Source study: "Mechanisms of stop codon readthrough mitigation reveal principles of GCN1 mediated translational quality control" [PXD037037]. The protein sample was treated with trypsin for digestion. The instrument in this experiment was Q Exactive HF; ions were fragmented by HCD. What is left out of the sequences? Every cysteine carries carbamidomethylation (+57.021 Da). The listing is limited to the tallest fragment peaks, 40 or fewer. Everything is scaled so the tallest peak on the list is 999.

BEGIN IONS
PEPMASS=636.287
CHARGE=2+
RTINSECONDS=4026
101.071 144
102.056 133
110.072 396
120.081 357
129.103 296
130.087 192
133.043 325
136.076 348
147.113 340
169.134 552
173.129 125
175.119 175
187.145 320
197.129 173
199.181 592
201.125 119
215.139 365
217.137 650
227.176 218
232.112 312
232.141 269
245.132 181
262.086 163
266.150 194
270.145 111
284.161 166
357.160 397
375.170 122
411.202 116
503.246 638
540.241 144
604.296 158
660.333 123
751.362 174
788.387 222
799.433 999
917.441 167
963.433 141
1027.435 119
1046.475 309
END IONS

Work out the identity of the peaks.
217.137 (a2) | 503.246 (y5) | 120.081 (imm. F) | 147.113 (y1) | 129.103 (y1-H2O) | 130.087 (y1-NH3) | 245.132 (b2) | 751.362 (y7) | 604.296 (y6) | 102.056 (imm. E) | 1027.435 (y9)

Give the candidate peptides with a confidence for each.
IMEM[Oxidation]FTPSGDK - confident, 99%

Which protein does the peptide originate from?
PAT complex subunit CCDC47 (ccdc-47, Q23382, Caenorhabditis elegans), residues 202 to 212.

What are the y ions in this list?
y1, y5, y6, y7 and y9.